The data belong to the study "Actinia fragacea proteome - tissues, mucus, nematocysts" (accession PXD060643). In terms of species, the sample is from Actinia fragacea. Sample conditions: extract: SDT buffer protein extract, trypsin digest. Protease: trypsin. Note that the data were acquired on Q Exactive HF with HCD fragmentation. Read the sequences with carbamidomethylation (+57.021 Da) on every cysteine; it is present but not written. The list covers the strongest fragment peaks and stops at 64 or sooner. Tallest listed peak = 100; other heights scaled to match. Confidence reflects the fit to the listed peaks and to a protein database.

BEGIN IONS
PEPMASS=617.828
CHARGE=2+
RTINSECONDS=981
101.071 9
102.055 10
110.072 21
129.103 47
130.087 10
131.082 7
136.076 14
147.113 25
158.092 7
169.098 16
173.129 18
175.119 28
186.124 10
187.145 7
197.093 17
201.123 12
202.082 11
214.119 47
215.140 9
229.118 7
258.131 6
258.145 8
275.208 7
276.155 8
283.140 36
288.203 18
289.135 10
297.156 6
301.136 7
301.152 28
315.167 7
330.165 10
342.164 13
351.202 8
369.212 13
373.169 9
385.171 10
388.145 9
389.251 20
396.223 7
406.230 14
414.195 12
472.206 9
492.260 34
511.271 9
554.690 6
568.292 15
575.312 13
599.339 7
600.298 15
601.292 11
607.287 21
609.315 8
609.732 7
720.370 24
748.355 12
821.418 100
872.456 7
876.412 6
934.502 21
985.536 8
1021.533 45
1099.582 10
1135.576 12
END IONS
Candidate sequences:
1. VNSITLDGCKK (0.99)
PTMs: only the fixed ones | Share of listed intensity explained: 62% | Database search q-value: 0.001
Assigned peaks:
y1-H2O	129.103
y1-NH3	130.087
y1	147.113
internal-SI-CO	173.129
a2	186.124
internal-IT-CO	187.145
b2-NH3	197.093
internal-SI	201.123
internal-NS	202.082
b2	214.119
internal-IT	215.140
internal-LD	229.118
y2	275.208
b3-H2O	283.140
internal-CK	289.135
internal-NSI-H2O	297.156
b3	301.152
internal-NSI	315.167
internal-TLD	330.165
b4-H2O	396.223
y4	492.260
y9²⁺	511.271
y10²⁺	568.292
y5	607.287
precursor-NH3²⁺	609.315
y6	720.370
y7	821.418
y8	934.502
y9	1021.533
y10	1135.576